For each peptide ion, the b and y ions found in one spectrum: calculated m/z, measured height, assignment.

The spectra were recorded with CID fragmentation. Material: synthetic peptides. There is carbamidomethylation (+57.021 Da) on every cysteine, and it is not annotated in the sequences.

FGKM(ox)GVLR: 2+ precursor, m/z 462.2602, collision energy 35
BEGIN PEAKS
175.119:190 y1
288.203:190 y2
333.192:238 b3
360.215:714 y6++
387.271:95 y3
388.726:999 y7++
444.293:999 y4
480.228:95 b4
591.328:809 y5
636.317:48 b6
719.423:48 y6
749.401:95 b7
776.445:48 y7
END PEAKS

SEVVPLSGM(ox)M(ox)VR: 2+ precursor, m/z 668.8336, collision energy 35
BEGIN PEAKS
217.082:90 b2
316.150:260 b3
415.219:270 b4
461.728:280 y8++
511.262:90 y9++
560.796:30 y10++
625.356:90 b6
712.312:100 y6
825.396:20 y7
922.448:999 y8
1021.517:40 y9
1120.585:10 y10
1162.548:20 b11
END PEAKS

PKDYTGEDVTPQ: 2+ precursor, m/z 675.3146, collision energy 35
BEGIN PEAKS
226.155:10 b2
244.129:460 y2
345.177:110 y3
504.245:30 b4
559.272:30 y5
602.280:50 b11++
605.293:70 b5
745.336:20 y7
791.357:140 b7
846.384:40 y8
906.384:80 b8
1005.452:230 b9
1009.447:10 y9
1106.500:999 b10
END PEAKS

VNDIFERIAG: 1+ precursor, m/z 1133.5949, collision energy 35
BEGIN PEAKS
416.262:110 y4
692.373:40 y6
718.341:10 b6
805.457:999 y7
874.442:210 b7
920.484:80 y8
987.526:50 b8
1034.526:10 y9
1058.563:90 b9
END PEAKS

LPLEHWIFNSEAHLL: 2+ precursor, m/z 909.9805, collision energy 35
BEGIN PEAKS
382.245:80 y3
453.271:90 b4
582.325:20 y5
590.330:50 b5
615.319:20 y10++
669.357:60 y6
683.843:40 b11++
748.370:60 y12++
776.409:100 b6
783.400:80 y7
787.891:929 b13++
804.912:70 y13++
844.433:999 b14++
853.438:150 y14++
889.493:110 b7
930.468:160 y8
1036.562:40 b8
1043.552:90 y9
1150.604:80 b9
1229.631:150 y10
1237.636:50 b10
1366.679:100 b11
1437.716:90 b12
1495.733:20 y12
1705.870:10 y14
END PEAKS

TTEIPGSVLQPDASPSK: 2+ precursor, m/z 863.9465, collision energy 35
BEGIN PEAKS
331.198:30 y3
332.145:90 b3
418.230:30 y4
445.229:170 b4
489.267:20 y5
641.836:559 y13++
686.336:20 b7
701.346:360 y7
762.899:20 y15++
785.404:110 b8
813.423:10 y16++
829.405:100 y8
898.488:80 b9
942.489:170 y9
1026.547:240 b10
1041.557:40 y10
1128.589:20 y11
1185.611:40 y12
1238.626:20 b12
1282.664:999 y13
1309.663:40 b13
1395.748:20 y14
1396.695:40 b14
END PEAKS

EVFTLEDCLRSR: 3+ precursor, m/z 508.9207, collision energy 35
BEGIN PEAKS
229.118:20 b2
346.187:20 y5++
403.701:230 y6++
468.222:999 y7++
524.764:430 y8++
575.288:370 y9++
648.822:370 y10++
END PEAKS

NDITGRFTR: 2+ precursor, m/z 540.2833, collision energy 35
BEGIN PEAKS
175.119:30 y1
230.077:40 b2
276.167:10 y2
343.161:40 b3
369.206:30 y6++
423.235:40 y3
425.748:999 y7++
444.209:20 b4
483.262:40 y8++
501.230:20 b5
636.358:20 y5
657.331:20 b6
737.405:40 y6
804.400:10 b7
905.448:50 b8
END PEAKS

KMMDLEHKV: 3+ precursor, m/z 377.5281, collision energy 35
BEGIN PEAKS
118.086:20 y1
192.124:90 y3++
246.181:60 y2
256.645:20 y4++
260.143:20 b2
310.151:40 b5++
313.187:999 y5++
370.701:30 y6++
383.240:180 y3
436.221:150 y7++
443.202:50 b7++
501.741:689 y8++
506.210:260 b4
507.249:340 b8++
512.283:110 y4
619.294:50 b5
625.367:20 y5
740.394:40 y6
748.337:20 b6
END PEAKS